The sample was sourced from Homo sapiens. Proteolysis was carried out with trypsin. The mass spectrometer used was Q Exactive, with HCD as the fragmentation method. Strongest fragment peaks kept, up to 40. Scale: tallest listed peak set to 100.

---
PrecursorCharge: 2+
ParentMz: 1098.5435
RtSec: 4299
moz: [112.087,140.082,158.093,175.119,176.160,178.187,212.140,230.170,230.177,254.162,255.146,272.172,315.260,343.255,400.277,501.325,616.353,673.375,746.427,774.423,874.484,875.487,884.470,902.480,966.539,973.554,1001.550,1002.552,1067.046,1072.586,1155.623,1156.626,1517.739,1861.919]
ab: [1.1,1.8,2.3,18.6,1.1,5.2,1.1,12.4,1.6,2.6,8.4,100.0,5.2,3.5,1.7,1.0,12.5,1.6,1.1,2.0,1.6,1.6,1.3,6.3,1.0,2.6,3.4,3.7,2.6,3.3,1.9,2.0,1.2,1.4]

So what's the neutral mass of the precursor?
A neutral mass of 2195.072 Da follows from (m/z − 1.00728) × 2.

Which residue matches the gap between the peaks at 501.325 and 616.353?
For a gap of 115.028, the match is aspartate (D), with residue mass 115.027.

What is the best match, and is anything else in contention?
{"[+229.1629]-IGTDGTQVAM[+15.9949]VQFTDDPR": "confident"}

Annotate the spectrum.
112.087 = immonium R-NH3; 158.093 = y1-NH3; 175.119 = y1; 230.170 = intact tag; 254.162 = y2-H2O; 255.146 = y2-NH3; 272.172 = y2; 315.260 = a1; 343.255 = b1; 400.277 = b2; 501.325 = b3; 616.353 = b4; 673.375 = b5; 746.427 = a6; 774.423 = b6; 874.484 = a7; 875.487 = a7 isotope; 884.470 = b7-H2O; 902.480 = b7; 973.554 = a8; 1001.550 = b8; 1002.552 = b8 isotope; 1072.586 = b9; 1155.623 = b10-CH4SO; 1156.626 = b10-CH4SO isotope

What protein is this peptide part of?
Collagen alpha-1(XIV) chain (COL14A1, Q05707), residues 1065 to 1082.

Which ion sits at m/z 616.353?
Ion b4 is the peak at m/z 616.353: the first 4 residues (IGTD), charge 1+.

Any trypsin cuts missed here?
No.

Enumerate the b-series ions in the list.
b1, b2, b3, b4, b5, b6, b7, b8 and b9.